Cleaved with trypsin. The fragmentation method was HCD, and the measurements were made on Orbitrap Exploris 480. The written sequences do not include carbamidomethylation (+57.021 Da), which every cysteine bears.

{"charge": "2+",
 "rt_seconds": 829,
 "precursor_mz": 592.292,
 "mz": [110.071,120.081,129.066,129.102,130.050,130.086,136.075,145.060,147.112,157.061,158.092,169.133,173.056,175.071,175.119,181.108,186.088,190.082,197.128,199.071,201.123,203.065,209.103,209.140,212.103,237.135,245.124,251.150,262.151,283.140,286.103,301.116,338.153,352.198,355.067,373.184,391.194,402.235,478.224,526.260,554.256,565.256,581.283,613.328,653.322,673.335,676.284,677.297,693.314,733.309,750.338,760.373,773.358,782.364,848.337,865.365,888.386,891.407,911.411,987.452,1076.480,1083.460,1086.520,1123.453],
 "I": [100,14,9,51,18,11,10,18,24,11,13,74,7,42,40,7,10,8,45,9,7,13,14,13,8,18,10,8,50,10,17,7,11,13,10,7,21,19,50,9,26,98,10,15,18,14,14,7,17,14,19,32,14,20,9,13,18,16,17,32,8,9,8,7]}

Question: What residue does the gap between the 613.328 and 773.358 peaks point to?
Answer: The spacing of 160.030 matches cysteine (C) with carbamidomethylation, whose residue mass is 160.031.

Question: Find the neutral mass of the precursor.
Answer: A neutral mass of 1182.569 Da follows from (m/z − 1.00728) × 2.

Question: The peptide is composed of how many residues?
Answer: Residues: 11.

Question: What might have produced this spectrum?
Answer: PVVDCPNPSAK
Confidence: very strong, 99%

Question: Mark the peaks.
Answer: 129.102 -> y1-H2O, 130.086 -> y1-NH3, 147.112 -> y1, 169.133 -> a2, 197.128 -> b2, 201.123 -> y2-NH3, 402.235 -> y4, 613.328 -> y6, 773.358 -> y7, 888.386 -> y8, 987.452 -> y9, 1086.520 -> y10

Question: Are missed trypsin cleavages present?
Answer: Count: 0.

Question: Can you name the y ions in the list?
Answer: y1, y4, y6, y7, y8, y9 and y10.

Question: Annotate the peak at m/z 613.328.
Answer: The ion y6 accounts for m/z 613.328: the last 6 residues (PNPSAK), charge 1+.